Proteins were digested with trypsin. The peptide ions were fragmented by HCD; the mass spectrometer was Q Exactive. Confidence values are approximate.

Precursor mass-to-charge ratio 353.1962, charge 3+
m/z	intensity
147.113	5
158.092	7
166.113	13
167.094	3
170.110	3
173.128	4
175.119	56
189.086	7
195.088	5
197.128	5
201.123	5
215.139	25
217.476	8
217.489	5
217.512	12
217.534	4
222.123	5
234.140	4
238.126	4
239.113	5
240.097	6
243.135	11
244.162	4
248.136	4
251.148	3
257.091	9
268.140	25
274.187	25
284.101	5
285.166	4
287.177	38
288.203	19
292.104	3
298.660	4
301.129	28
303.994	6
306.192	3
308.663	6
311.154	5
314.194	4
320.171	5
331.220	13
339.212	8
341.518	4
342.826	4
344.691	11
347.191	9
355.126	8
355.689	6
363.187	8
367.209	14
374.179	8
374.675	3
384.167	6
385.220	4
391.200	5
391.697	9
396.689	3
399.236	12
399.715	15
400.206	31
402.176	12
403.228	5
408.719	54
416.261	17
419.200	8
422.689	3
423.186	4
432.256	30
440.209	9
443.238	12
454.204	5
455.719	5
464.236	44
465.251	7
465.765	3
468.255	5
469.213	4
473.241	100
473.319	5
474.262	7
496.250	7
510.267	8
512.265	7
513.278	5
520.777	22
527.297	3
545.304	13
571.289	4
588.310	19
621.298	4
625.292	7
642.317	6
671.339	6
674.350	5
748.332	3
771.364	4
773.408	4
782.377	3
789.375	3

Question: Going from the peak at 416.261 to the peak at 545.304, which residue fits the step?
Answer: The peaks are 129.043 apart, matching glutamate (E) with residue mass 129.043.

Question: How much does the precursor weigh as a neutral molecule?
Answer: The m/z less the proton mass (1.00728), all multiplied by 3, is 1056.567 Da.

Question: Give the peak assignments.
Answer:
- 175.119: y1 +R
- 288.203: y2 +L
- 416.261: y3 +Q
- 545.304: y4 +E
- 674.350: y5 +E
- 773.408: y6 +V
- 285.166: b2 +QR
- 513.278: b4 +VE
- 642.317: b5 +E
- 158.092: y1-17
- 399.236: y3-17
- 527.297: y4-18
- 268.140: b2-17
- 367.209: b3-17
- 496.250: b4-17
- 248.136: b4-18^2+
- 625.292: b5-17
- 347.191: p-18^3+
- 385.220: internal-RVE

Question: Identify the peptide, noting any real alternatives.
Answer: QRVEEQLR
Confidence in the match: very high, 99%
Not ruled out: -